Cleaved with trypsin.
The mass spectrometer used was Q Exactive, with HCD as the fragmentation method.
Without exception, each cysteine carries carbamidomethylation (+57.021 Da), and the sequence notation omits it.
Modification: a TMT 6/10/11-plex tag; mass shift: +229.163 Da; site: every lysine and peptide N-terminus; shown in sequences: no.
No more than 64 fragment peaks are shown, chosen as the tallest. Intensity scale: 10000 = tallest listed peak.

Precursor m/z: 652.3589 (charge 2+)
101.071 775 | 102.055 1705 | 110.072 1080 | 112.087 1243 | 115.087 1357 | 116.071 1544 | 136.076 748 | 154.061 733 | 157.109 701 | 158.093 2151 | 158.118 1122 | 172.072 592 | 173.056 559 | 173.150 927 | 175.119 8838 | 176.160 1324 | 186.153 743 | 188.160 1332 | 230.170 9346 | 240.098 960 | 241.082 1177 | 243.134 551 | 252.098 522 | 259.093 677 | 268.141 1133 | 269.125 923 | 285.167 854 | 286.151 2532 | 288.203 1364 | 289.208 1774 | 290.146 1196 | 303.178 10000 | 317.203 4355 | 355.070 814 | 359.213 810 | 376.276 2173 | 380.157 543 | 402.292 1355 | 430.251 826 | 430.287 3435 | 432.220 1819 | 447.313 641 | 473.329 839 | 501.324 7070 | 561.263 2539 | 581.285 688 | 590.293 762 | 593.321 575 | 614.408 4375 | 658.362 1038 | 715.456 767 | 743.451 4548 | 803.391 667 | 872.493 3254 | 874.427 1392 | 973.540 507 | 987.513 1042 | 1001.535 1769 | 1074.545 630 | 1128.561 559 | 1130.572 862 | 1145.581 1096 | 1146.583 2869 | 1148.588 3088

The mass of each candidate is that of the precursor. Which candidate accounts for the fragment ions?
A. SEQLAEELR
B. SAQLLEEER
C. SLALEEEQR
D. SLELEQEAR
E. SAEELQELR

C (SLALEEEQR). Ion types: b and y; matched: 4 for A, 3 for B, 14 for C, 5 for D and 4 for E.

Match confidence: confident, 99%
Fragment ions:
m/z 101.071: imm. Q
m/z 102.055: imm. E
m/z 112.087: imm. R-NH3
m/z 157.109: y1-H2O
m/z 158.093: y1-NH3
m/z 175.119: y1
m/z 230.170: tag ion
m/z 241.082: internal EE-H2O
m/z 243.134: internal LE
m/z 259.093: internal EE
m/z 285.167: y2-H2O
m/z 286.151: y2-NH3
m/z 289.208: a1
m/z 303.178: y2
m/z 317.203: b1
m/z 402.292: a2
m/z 430.287: b2
m/z 432.220: y3
m/z 473.329: a3
m/z 501.324: b3
m/z 561.263: y4
m/z 614.408: b4
m/z 715.456: a5
m/z 743.451: b5
m/z 803.391: y6
m/z 872.493: b6
m/z 874.427: y7
m/z 973.540: a7
m/z 987.513: y8
m/z 1001.535: b7